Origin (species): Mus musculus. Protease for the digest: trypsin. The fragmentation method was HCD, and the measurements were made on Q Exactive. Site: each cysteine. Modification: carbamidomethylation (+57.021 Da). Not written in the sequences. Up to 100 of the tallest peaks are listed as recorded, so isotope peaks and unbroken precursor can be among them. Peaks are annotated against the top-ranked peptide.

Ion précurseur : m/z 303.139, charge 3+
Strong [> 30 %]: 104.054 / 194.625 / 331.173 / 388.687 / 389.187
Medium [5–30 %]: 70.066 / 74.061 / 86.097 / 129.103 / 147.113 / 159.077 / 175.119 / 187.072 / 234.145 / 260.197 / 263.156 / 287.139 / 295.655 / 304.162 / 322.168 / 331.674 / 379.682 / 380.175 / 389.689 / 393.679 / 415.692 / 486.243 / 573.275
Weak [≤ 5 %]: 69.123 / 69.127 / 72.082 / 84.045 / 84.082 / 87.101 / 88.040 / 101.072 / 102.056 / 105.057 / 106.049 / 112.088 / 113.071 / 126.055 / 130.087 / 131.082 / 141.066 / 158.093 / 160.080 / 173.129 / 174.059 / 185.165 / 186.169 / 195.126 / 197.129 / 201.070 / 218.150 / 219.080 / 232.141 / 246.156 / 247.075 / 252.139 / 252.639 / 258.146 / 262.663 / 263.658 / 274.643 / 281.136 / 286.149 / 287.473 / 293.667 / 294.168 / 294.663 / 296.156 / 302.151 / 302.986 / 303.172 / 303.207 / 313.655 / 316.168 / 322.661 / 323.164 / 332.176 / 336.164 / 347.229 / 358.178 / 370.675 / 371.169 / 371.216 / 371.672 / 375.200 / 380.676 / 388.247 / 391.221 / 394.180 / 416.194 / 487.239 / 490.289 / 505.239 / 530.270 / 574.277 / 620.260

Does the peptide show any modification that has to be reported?
No reportable modification.

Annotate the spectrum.
175.119 y1 | 232.141 y2 | 194.625 y3 2+ | 252.139 y4 2+ | 295.655 y5 2+ | 331.173 y6 2+ | 388.687 y7 2+ | 247.075 b2 | 158.093 y1-NH3 | 371.216 y3-NH3 | 486.243 y4-NH3 | 573.275 y5-NH3 | 287.139 y5-NH3 2+ | 322.168 y6-H2O 2+ | 322.661 y6-NH3 2+ | 379.682 y7-H2O 2+ | 380.175 y7-NH3 2+ | 219.080 a2 | 131.082 internal AS-CO | 141.066 internal AS-H2O | 159.077 internal AS | 187.072 internal DA | 88.040 D immonium | 104.054 M immonium | 112.088 R-NH3 immonium | 105.057 M immonium isotope | 160.080 internal AS isotope | 195.126 y3 2+ isotope | 252.639 y4 2+ isotope | 296.156 y5 2+ isotope | 323.164 y6-NH3 2+ isotope | 331.674 y6 2+ isotope | 332.176 y6 2+ 2nd isotope | 380.676 y7-NH3 2+ isotope | 389.187 y7 2+ isotope | 389.689 y7 2+ 2nd isotope | 574.277 y5-NH3 isotope

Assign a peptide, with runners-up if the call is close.
MDASDRGR (confidence 99%)

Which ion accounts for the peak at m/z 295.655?
m/z 295.655: y5 2+, the last 5 residues (SDRGR), charge 2+.

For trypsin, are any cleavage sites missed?
1; cleavage was missed after R6.